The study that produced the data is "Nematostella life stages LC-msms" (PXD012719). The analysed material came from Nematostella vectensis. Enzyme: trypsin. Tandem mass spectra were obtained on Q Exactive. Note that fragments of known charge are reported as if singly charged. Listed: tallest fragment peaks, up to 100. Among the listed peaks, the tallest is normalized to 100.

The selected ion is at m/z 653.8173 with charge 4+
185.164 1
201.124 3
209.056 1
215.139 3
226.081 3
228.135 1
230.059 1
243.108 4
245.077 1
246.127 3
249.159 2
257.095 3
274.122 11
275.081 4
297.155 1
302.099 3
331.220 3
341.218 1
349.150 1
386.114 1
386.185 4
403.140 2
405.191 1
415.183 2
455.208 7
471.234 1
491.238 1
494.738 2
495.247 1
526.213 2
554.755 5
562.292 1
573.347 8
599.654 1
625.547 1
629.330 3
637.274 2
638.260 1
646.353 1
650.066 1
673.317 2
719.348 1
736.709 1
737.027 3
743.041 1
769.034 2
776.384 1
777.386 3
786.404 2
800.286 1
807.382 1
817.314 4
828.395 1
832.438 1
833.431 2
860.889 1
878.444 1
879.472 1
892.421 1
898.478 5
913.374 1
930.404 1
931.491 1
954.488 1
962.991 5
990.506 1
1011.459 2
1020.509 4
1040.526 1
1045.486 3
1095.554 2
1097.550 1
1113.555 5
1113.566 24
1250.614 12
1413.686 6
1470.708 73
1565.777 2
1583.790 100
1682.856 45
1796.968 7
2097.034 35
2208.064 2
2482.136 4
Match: IC[Carbamidomethyl]NQGDELVLGYHPQAEDIERR
How sure: near certain
Formula: C110H174N34O38S
Precursor error: -1.8 ppm
Matched intensity: 78%
Cleavages seen: 14 of 21
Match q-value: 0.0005
Source protein: Spectrin beta chain (NEMVEDRAFT_v1g165235, A7S1C0)
Residues: 1525-1546
Protein's organism: Nematostella vectensis
Neutral mass: 2611.240 Da
Matched peaks: int(NQ) (243.108) | int(DE) (245.077) | a2+ (246.127) | b2+ (274.122) | int(C[Carbamidomethyl]N) (275.081) | int(PQA) (297.155) | int(GDE) (302.099) | y2+ (331.220) | int(C[Carbamidomethyl]NQ) (403.140) | int(GDEL) (415.183) | int(LGYH) (471.234) | y4+ (573.347) | y21++++ (625.547) | b7-NH3+ (800.286) | b7+ (817.314) | y15++ (898.478) | b8-NH3+ (913.374) | b8+ (930.404) | y16-NH3++ (954.488) | y16++ (962.991) | b9-H2O+ (1011.459) | y17++ (1020.509) | y9-H2O+ (1095.554) | y9+ (1113.566) | y10+ (1250.614) | y11+ (1413.686) | y12+ (1470.708) | y13-H2O+ (1565.777) | y13+ (1583.790) | y14+ (1682.856) | y18+ (2097.034) | y19-NH3+ (2208.064) | y21-NH3+ (2482.136)